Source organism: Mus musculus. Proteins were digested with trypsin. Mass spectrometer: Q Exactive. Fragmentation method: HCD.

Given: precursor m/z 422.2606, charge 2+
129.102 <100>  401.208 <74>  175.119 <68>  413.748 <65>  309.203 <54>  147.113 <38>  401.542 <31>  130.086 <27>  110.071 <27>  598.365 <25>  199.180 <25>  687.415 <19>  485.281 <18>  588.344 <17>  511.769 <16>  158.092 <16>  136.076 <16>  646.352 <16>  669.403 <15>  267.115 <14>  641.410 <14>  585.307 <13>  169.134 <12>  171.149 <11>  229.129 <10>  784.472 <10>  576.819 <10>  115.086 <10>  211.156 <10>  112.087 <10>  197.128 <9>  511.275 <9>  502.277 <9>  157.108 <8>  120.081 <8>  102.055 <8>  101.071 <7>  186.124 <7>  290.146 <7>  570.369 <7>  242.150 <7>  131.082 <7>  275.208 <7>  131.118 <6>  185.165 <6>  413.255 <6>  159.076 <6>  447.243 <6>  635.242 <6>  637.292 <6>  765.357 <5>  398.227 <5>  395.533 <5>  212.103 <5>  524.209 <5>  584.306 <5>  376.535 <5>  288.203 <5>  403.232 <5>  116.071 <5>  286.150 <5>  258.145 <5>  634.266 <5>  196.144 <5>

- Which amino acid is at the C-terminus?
  R, that is, arginine.

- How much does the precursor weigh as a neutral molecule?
  842.507 Da [(m/z − 1.00728) × 2].

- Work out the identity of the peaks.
  R-NH3 immonium at 112.087, y1-H2O at 157.108, y1-NH3 at 158.092, y1 at 175.119, y2-NH3 at 229.129, internal VSA at 258.145, p-H2O++ at 413.255, p-NH3++ at 413.748, b5 at 485.281, a6 at 570.369, y6 at 588.344, b6 at 598.365, a7 at 641.410, b7 at 669.403, y7 at 687.415

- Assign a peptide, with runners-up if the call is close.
  RVSAALAR (prob. 99%)

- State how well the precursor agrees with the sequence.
  The computed m/z is 422.2616; the error is therefore -2.4 ppm.